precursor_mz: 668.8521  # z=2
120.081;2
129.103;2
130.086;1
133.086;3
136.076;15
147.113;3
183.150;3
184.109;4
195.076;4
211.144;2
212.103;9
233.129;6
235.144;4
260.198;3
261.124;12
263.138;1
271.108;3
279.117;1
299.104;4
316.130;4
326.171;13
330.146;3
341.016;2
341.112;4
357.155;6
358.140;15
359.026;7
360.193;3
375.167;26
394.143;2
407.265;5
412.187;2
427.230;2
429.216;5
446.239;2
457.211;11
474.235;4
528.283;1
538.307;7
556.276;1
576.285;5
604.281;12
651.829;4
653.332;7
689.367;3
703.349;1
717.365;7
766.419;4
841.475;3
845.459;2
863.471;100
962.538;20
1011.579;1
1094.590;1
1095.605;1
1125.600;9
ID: NPYVPLDMFLK (0.99)
Modified residues: none | Precursor error: -0.0 ppm | Explained intensity: 84% | Bonds covered: 9 of 10 | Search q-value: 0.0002
Fragment annotation: 863.471 -> y7, 375.167 -> b3, 962.538 -> y8, 358.140 -> b3-NH3, 136.076 -> imm(Y), 326.171 -> PLD internal, 261.124 -> PY internal, 604.281 -> PLDMF internal, 457.211 -> b4-NH3, 1125.600 -> y9, 212.103 -> b2, 653.332 -> y5, 538.307 -> y4, 717.365 -> PLDMFL internal, 357.155 -> b3-H2O, 233.129 -> PY-CO internal, 407.265 -> y3, 195.076 -> b2-NH3, 474.235 -> b4, 184.109 -> a2, 235.144 -> YV-CO internal, 766.419 -> y6, 260.198 -> y2, 147.113 -> y1, 360.193 -> PYV internal, 183.150 -> PL-CO internal, 394.143 -> DMF internal, 120.081 -> imm(F), 845.459 -> y7-H2O, 446.239 -> a4, 129.103 -> y1-H2O, 211.144 -> PL internal, 263.138 -> YV internal, 279.117 -> MF internal, 130.086 -> y1-NH3

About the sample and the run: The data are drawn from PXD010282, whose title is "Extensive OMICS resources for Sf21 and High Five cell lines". Species listed for the study: Spodoptera frugiperda and Trichoplusia ni. Sample details: strain: High Five; material: cells; extract: tryptic peptides, high pH reversed-phase prefractionated; method: MaxQuant Andromeda peak list, HCD FTMS. Digestion enzyme: trypsin. Multiply charged fragments may be listed at their singly charged m/z, since the data were charge-deconvoluted.